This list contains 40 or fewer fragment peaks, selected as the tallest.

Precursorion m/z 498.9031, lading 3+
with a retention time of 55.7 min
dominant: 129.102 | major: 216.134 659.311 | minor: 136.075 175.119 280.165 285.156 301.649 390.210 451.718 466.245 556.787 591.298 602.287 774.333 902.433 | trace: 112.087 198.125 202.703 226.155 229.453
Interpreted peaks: 175.119: y1+ +R | 390.210: y3+ +SQ | 602.287: y5+ +PD | 301.649: y5++ | 659.311: y6+ +G | 774.333: y7+ +D | 902.433: y8+ +K | 451.718: y8++ | 556.787: y10++ +PL | 216.134: b2+ +SK | 591.298: y11-H3PO4++ | 198.125: b2-H2O+ | 285.156: b3-H3PO4+ | 466.245: precursor-H3PO4+++ | 112.087: immonium R-NH3
Sequence: SKS[+79.9663]PLKDGPDSQR - 0.98
Elemental formula: C58H100N19O25P | Share of listed intensity explained: 53% | Backbone bonds with an ion: 8 of 12 | Organism: Caenorhabditis elegans | Precursor neutral mass: 1493.687 Da | Residues whose order the peaks leave open: S1-K2, P4-L5, P9-D10, S11-Q12

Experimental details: Organism: Caenorhabditis elegans. The study asks how C. elegans encodes a learned salt concentration, and seeks neuronal targets of the kinase PKC-1. Neuron-specific proteins were biotinylated by pan-neuronal TurboID and enriched with streptavidin. Total and phosphopeptide profiles were then compared between pkc-1 loss-of-function mutants and worms expressing gain-of-function pkc-1 pan-neuronally, in triplicate. Recorded for this sample: material: whole animals, neuronal proteins labelled by TurboID; genotype: pan-neuronal pkc-1(A160E) gain of function; pan-neuronal TurboID; time: young adult; extract: streptavidin-enriched proteins, phosphopeptides. The protein sample was treated with trypsin for digestion. Which instrument and fragmentation? Q Exactive HF and HCD.